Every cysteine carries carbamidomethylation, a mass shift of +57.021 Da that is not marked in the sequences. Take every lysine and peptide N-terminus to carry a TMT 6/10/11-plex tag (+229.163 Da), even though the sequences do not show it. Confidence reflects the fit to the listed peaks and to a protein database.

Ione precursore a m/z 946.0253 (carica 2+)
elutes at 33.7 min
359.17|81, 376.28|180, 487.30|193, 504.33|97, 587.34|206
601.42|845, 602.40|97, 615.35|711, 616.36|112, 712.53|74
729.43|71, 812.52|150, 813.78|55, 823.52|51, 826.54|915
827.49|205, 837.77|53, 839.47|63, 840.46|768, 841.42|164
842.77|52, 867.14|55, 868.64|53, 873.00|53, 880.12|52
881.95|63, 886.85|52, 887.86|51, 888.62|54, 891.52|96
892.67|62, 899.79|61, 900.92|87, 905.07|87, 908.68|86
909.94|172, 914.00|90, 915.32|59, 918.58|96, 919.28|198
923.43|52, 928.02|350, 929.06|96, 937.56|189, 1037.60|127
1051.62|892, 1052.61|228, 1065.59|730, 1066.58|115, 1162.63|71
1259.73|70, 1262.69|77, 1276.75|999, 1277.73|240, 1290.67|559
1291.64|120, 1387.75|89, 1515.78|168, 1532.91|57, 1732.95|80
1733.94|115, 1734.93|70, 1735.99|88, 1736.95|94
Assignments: b1 359.17, y1 376.28, b2 487.30, y2 504.33, a3 587.34, y3 601.42, y3 isotope 602.40, b3 615.35, b3 isotope 616.36, y4 729.43, a5 812.52, b5-NH3 823.52, y5 826.54, y5 isotope 827.49, b5 840.46, b5 isotope 841.42, a7 1037.60, y7 1051.62, y7 isotope 1052.61, b7 1065.59, b7 isotope 1066.58, y9-NH3 1259.73, a9 1262.69, y9 1276.75, y9 isotope 1277.73, b9 1290.67, b9 isotope 1291.64, b10 1387.75, b11 1515.78, y11 1532.91
Match: EQQPQPQPQPQK
Posterior probability: 0.99
Modified residues: only the fixed ones; Calculated monoisotopic mass: 1890.0365 Da; From protein: Alpha-globin transcription factor CP2 (Tfcp2, Q9ERA0); Observed mass: 1890.036 Da; Residues the ladder does not order: P4-Q5, P6-Q7

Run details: Taxonomy: Mus musculus. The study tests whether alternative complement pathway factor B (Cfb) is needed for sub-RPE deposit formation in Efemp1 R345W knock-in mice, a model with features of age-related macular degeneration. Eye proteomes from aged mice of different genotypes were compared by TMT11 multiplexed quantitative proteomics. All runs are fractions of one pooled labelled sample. Peptides were produced with trypsin as the protease. Spectra were recorded on Orbitrap Fusion Lumos using CID fragmentation. Fragment tolerance: 0.5 m/z.